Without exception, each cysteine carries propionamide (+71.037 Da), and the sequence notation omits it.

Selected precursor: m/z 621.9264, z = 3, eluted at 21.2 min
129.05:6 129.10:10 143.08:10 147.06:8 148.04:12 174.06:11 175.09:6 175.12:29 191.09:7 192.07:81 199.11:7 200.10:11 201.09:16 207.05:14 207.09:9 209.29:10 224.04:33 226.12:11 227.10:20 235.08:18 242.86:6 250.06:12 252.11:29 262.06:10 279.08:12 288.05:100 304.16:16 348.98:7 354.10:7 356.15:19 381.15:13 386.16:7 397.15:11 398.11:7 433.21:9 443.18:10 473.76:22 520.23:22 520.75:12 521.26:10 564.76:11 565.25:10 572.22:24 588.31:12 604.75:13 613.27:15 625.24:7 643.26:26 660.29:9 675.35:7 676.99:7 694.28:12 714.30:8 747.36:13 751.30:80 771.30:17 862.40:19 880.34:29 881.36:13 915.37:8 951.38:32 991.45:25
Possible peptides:
- AAPEESEAQAEGCSEER - near certain
Calculated monoisotopic mass: 1862.7589 Da | Precursor error: -0.8 ppm | Explained intensity: 33% | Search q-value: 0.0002 | Source protein: H/ACA ribonucleoprotein complex subunit 2 (Nhp2, Q9CRB2) | Order not shown by the fragments: P3-E7, A8-Q9
Peak labels:
175.12 → y1
304.16 → y2
433.21 → y3
520.23 → y4
694.28 → y5
751.30 → y6
880.34 → y7
951.38 → y8
143.08 → b2
714.30 → b7
252.11 → y4-NH3^2
356.15 → int PEE
443.18 → int PEES
572.22 → int PEESE
643.26 → int PEESEA

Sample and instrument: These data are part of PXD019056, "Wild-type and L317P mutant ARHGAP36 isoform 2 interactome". Sample species: Mus musculus. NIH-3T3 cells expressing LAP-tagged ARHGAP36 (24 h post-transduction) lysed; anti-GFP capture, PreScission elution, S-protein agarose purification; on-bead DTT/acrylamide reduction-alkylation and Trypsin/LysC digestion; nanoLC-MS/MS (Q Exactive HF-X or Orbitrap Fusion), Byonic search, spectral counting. The sample: strain: NIH-3T3; material: fibroblast cells; treatment: retroviral transduction of ARHGAP36-LAP; time: 24 hours after transduction; medium: DMEM with 10% calf serum; extract: LAP tandem affinity purification (anti-GFP and S-protein beads), on-bead digest. Protein cleavage by trypsin.